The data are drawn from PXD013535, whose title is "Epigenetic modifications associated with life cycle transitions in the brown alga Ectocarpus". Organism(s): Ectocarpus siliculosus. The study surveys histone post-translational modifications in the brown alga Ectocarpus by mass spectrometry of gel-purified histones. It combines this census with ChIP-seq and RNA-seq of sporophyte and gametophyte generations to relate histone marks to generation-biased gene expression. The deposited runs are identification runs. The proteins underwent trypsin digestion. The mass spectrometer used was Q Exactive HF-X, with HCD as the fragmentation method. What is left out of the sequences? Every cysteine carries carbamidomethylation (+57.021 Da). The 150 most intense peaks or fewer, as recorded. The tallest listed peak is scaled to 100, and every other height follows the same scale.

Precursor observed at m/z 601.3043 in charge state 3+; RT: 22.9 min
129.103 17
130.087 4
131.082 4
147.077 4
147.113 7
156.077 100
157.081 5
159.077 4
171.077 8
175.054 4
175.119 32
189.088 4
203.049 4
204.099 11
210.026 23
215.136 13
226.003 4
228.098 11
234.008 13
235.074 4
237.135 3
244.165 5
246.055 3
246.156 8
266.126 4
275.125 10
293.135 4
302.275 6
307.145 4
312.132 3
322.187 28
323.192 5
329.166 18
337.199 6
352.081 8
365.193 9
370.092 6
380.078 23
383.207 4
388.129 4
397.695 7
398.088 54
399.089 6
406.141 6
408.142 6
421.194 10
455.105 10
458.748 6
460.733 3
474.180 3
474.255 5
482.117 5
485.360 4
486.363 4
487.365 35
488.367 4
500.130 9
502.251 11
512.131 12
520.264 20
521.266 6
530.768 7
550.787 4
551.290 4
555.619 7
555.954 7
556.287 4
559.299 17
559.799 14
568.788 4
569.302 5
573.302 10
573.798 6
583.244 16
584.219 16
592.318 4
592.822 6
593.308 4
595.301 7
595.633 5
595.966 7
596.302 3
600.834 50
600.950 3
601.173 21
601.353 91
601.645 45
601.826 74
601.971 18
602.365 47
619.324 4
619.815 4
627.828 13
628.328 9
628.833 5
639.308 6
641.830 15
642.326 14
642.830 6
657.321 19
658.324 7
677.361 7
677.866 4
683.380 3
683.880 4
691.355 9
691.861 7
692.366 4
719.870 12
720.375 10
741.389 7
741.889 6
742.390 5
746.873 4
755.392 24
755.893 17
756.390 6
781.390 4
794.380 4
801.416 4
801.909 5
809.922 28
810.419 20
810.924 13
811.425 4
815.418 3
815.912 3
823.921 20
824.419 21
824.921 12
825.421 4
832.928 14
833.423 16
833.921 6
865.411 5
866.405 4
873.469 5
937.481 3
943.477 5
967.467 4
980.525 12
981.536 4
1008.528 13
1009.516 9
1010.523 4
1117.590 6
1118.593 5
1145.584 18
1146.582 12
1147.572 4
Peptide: KIRDFYNAHHVGAHH
Confidence: secure, 99%
Modified residues: none
Molecular formula: C81H116N28O20
Cleavages seen: 8 of 14
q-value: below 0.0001
Protein: Uncharacterized protein (Esi_0035_0076, D7FYU4)
Observed mass: 1800.891 Da
Residues the ladder does not order: K1-N7
Matched peaks:
y1: 156.077
y1 13C: 157.081
int. GAH: 266.126
y2-H2O: 275.125
y2: 293.135
b5-NH3++: 322.187
y6++: 329.166
int. HVGA: 365.193
y7++: 397.695
y4: 421.194
b7-NH3++: 460.733
y5: 520.264
y5 13C: 521.266
b9++: 573.302
p-H2O+++: 595.301
p-H2O+++ 13C: 595.633
p-H2O+++ 13C2: 595.966
p-H2O+++ 13C3: 596.302
b10++: 641.830
b10++ 13C: 642.326
b10++ 13C2: 642.830
y6: 657.321
y6 13C: 658.324
b11++: 691.355
b11++ 13C: 691.861
b11++ 13C2: 692.366
b12++: 719.870
b12++ 13C: 720.375
b13-NH3++: 746.873
b13++: 755.392
b13++ 13C: 755.893
b13++ 13C2: 756.390
y7: 794.380
b14-NH3++: 815.418
b14++: 823.921
b14++ 13C: 824.419
b14++ 13C2: 824.921
b14++ 13C3: 825.421
y8: 865.411
b7: 937.481
b8: 1008.528
a9: 1117.590
a9 13C: 1118.593
b9: 1145.584
b9 13C: 1146.582